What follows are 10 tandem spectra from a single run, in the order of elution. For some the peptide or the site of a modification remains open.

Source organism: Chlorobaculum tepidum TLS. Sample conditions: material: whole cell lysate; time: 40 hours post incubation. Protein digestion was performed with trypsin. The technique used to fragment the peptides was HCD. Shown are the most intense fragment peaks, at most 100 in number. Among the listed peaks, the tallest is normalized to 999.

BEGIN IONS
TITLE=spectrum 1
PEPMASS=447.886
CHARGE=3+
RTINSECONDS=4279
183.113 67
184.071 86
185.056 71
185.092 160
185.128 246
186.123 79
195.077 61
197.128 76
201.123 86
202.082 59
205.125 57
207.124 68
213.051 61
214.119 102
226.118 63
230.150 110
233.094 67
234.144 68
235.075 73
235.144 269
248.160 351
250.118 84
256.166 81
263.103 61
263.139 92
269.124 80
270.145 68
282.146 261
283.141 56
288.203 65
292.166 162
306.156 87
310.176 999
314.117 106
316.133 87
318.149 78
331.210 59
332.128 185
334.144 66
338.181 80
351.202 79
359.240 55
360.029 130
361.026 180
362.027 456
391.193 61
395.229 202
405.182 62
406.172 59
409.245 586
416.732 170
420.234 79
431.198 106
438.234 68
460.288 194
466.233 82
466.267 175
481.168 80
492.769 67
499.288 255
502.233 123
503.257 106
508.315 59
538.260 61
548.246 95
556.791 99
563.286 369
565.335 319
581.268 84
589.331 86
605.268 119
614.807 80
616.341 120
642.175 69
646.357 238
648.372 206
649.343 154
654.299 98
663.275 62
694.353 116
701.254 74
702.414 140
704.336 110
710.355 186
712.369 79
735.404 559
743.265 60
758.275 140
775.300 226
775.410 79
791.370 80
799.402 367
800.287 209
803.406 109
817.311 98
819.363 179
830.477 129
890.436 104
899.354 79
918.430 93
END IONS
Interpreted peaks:
310.18  y2
409.25  y3
205.13  y3 2+
508.32  y4
565.34  y5
556.79  y9 2+
292.17  y2-H2O
213.05  b2-NH3
817.31  b7-NH3
202.08  a2
Sequence: NDERFDGVVYK, 99%
Protein: NADH:ubiquinone oxidoreductase intermediate-associated protein 30 domain-containing protein (CT2083, Q8KAS2)

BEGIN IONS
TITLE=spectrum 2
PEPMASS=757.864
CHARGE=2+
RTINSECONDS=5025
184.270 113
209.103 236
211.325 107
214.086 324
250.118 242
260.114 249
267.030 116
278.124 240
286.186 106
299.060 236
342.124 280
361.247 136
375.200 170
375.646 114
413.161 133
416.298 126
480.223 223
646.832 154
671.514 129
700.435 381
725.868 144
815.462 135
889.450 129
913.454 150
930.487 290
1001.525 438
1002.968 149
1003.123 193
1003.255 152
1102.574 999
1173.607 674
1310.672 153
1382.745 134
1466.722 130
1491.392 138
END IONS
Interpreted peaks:
375.20  y3
700.44  y6
815.46  y7
930.49  y8
1001.53  y9
1102.57  y10
1173.61  y11
1310.67  y12
342.12  b3
413.16  b4
913.45  y8-NH3
646.83  y12-H2O 2+
278.12  b3-CH4SO
725.87  precursor-CH4SO 2+
209.10  int(HA)
Sequence: GM(ox)HATADDLLVAER, 99%
Protein: Pyrroline-5-carboxylate reductase (proC, Q8KG91)

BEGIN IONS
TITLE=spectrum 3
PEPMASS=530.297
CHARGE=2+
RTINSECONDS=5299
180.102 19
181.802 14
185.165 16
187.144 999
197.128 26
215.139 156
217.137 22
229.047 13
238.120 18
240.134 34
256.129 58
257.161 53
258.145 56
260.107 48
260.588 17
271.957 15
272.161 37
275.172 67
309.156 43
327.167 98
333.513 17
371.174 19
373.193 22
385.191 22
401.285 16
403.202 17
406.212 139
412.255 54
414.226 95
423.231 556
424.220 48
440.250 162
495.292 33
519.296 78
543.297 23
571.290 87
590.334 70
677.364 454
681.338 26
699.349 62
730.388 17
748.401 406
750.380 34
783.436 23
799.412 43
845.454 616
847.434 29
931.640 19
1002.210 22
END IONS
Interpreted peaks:
275.17  y2
406.21  y3
519.30  y4
590.33  y5
677.36  y6
748.40  y7
845.45  y8
423.23  y8 2+
215.14  b2
257.16  y2-H2O
258.15  y2-NH3
730.39  y7-H2O
414.23  y8-H2O 2+
197.13  b2-H2O
187.14  a2
238.12  int(PAS-H2O)
256.13  int(PAS)
260.11  int(MQ)
272.16  int(SAL)
327.17  int(PASA)
373.19  int(LMQ)
403.20  int(SALM)
440.25  int(PASAL)
571.29  int(PASALM)
Sequence: TLPASALMQK, 99%
Protein: CBS domain protein (CT2044, Q8KAV7)

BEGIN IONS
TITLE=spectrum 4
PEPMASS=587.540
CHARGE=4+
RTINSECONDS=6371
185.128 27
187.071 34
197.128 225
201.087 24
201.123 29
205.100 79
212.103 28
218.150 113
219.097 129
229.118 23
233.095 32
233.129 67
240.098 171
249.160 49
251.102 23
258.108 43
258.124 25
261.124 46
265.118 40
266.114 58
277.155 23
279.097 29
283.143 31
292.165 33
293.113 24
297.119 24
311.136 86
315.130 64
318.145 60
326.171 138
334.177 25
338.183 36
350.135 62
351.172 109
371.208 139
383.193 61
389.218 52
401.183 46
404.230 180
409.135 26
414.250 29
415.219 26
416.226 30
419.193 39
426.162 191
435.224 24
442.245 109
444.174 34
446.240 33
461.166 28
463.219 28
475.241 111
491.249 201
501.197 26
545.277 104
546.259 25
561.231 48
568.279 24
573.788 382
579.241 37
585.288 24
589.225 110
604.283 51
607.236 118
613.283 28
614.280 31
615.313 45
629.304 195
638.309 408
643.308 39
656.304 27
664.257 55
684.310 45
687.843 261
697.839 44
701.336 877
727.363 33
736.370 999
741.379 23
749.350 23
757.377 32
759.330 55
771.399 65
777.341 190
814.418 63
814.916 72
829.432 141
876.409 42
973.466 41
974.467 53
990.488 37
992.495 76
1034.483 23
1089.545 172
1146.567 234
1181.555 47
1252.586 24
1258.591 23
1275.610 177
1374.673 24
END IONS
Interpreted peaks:
338.18  y2
475.24  y3
604.28  y4
701.34  y5
351.17  y5 2+
829.43  y6
415.22  y6 2+
992.50  y7
1089.55  y8
545.28  y8 2+
1146.57  y9
573.79  y9 2+
1275.61  y10
638.31  y10 2+
1374.67  y11
687.84  y11 2+
736.37  y12 2+
491.25  y12 3+
814.42  y14 2+
258.11  b2
444.17  b4
607.24  b5
777.34  b7
876.41  b8
973.47  b9
1258.59  b12
684.31  y5-NH3
629.30  y10-H2O 2+
727.36  y12-H2O 2+
240.10  b2-H2O
311.14  b3-H2O
426.16  b4-H2O
589.23  b5-H2O
759.33  b7-H2O
579.24  a5
749.35  a7
187.07  int(AD)
197.13  int(VP)
201.12  int(VE-CO)
229.12  int(VE)
233.13  int(PY-CO)
249.16  int(YI-CO)
251.10  int(DY-CO)
261.12  int(PY)
277.16  int(YI)
279.10  int(DY)
292.17  int(YK)
315.13  int(QAD)
318.15  int(GPY)
326.17  int(PVE)
334.18  int(YIG)
350.14  int(ADY)
383.19  int(PVEG)
389.22  int(PYK)
446.24  int(GPYK)
463.22  int(ADYI)
615.31  int(PYKPE)
643.31  int(PVEGPY)
814.92  y14 2+ M+1
Sequence: EQADYIGVPVEGPYKPEHYR, 99%
Protein: Adenosylhomocysteinase (ahcY, Q8KEG8)

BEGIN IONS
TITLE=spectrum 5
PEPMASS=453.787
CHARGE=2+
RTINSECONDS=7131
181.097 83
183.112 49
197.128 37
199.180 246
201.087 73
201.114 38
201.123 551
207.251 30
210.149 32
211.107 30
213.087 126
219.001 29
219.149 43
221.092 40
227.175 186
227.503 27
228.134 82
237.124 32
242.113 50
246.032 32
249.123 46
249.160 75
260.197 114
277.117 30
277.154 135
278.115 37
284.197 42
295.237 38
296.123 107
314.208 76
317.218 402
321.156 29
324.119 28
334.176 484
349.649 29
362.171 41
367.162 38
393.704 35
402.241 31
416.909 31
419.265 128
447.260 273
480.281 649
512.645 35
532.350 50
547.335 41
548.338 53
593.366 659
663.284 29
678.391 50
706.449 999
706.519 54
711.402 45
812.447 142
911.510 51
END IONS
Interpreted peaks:
260.20  y2
317.22  y3
480.28  y4
593.37  y5
706.45  y6
201.12  b2
314.21  b3
183.11  b2-H2O
199.18  int(LI-CO)
221.09  int(YG)
227.18  int(LI)
249.16  int(LY-CO)
277.15  int(LY)
334.18  int(LYG)
447.26  int(ILYG)
Sequence: SLILYGIK, 99%
Protein: Hydroxylamine reductase (hcp, Q8KBT4)

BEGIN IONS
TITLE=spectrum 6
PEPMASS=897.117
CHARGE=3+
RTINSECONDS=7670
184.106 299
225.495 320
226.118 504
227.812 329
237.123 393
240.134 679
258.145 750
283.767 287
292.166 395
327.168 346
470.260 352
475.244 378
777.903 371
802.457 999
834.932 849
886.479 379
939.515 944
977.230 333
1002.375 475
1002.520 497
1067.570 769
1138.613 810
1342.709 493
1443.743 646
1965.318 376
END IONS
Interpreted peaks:
475.24  y3
802.46  y6
939.52  y7
470.26  y7 2+
1067.57  y8
1138.61  y9
1342.71  y11
1443.74  y12
834.93  y14 2+
258.15  b3
777.90  y13-NH3 2+
240.13  b3-H2O
226.12  int(PQ)
292.17  int(YK)
327.17  int(PQT)
Sequence: GVTYKEEVDPQTGFAQHTIINWR, 90%
Protein: DNA-directed RNA polymerase subunit beta' (rpoC, Q8KG14)

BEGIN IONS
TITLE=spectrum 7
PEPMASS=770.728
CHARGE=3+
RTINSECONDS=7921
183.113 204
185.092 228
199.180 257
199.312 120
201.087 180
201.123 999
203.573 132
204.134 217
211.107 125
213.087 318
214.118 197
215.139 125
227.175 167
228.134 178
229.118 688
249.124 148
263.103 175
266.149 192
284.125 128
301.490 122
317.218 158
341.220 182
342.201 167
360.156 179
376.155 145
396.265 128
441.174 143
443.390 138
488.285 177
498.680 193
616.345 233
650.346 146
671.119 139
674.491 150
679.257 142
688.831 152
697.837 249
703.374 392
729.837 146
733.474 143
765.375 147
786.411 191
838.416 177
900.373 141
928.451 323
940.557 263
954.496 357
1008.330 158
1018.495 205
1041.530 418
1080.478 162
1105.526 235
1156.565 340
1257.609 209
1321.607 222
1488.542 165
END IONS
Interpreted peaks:
488.29  y4
616.35  y5
703.37  y6
1018.50  y9
1105.53  y10
1321.61  y12
729.84  y13 2+
928.45  y17 2+
1041.53  y19 2+
229.12  b2
342.20  b3
786.41  y7-CH4SO
954.50  y9-CH4SO
1156.57  y11-CH4SO
1257.61  y12-CH4SO
697.84  y13-CH4SO 2+
211.11  b2-H2O
201.12  a2
341.22  int(LIN)
441.17  int(HTDS)
Sequence: EVLINVLAHTDSPAM(ox)SQALER, 99%
Protein: chorismate mutase (CT2224, Q8KAD9)

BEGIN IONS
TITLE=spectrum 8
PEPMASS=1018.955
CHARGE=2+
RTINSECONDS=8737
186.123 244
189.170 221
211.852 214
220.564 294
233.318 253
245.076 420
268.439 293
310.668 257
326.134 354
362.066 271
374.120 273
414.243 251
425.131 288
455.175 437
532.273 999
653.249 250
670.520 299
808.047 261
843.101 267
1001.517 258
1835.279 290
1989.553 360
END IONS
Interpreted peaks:
532.27  y5
1001.52  y9
326.13  b3
455.18  b4
653.25  b6-H2O
374.12  int(DEE)
Sequence: (pyro)-QVDEESFAM(ox)LENIGKEQA, 60%; else something unlisted, 40%

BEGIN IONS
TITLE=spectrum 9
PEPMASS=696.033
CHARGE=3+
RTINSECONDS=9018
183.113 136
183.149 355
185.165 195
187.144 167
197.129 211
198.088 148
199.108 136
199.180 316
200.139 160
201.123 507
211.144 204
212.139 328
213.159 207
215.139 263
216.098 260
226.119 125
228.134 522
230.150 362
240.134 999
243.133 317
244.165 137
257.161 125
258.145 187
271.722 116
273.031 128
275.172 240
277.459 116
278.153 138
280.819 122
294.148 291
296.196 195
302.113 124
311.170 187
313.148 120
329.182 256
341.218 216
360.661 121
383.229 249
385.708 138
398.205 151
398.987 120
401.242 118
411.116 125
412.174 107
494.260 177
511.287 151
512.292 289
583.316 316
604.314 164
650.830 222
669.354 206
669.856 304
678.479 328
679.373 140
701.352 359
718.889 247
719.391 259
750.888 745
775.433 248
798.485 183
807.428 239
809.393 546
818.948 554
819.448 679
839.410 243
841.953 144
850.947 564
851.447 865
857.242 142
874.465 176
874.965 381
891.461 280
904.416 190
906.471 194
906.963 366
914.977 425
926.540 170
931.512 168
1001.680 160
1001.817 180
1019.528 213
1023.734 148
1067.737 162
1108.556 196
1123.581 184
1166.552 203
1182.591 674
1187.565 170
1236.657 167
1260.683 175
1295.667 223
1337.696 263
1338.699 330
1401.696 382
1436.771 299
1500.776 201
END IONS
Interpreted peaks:
278.15  y2
1187.57  y9
650.83  y10 2+
1401.70  y11
701.35  y11 2+
1500.78  y12
750.89  y12 2+
807.43  y13 2+
850.95  y14 2+
914.98  y15 2+
258.15  b3
839.41  y7-CH4SO
1236.66  y10-CH4SO
1337.70  y11-CH4SO
669.35  y11-CH4SO 2+
1436.77  y12-CH4SO
718.89  y12-CH4SO 2+
775.43  y13-CH4SO 2+
818.95  y14-CH4SO 2+
841.95  y14-H2O 2+
906.47  y15-NH3 2+
240.13  b3-H2O
230.15  a3
311.17  int(TVQ-H2O)
329.18  int(TVQ)
401.24  int(SIVT)
669.86  y11-CH4SO 2+ M+1
719.39  y12-CH4SO 2+ M+1
819.45  y14-CH4SO 2+ M+1
851.45  y14 2+ M+1
1338.70  y11-CH4SO M+1
Sequence: GTVQSIVTIQRPFSM(ox)FMK, 50%; else GTVQSIVTIQRPFSMFM(ox)K, 40%
These differ only in where the modification sits.
Protein: Carboxyl-terminal protease (prc, Q8KDJ6)

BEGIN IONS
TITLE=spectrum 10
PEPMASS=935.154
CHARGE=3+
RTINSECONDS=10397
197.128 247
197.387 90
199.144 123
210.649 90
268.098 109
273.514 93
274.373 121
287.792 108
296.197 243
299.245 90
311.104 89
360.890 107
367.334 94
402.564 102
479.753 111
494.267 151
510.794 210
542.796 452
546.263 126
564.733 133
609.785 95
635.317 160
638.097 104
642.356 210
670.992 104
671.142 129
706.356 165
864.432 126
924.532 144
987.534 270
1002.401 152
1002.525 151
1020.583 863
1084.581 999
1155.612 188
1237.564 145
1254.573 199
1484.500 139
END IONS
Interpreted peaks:
635.32  y7
706.36  y8
987.53  y11
494.27  y11 2+
1084.58  y12
542.80  y12 2+
1155.61  y13
1254.57  b11
642.36  y8-CH4SO
1020.58  y12-CH4SO
510.79  y12-CH4SO 2+
864.43  b8-H2O
1237.56  b11-NH3
296.20  int(PVV)
Sequence: FASNFTTIGWEPVVVAPPAIAGM(ox)AGGVK, 60%; else something unlisted, 40%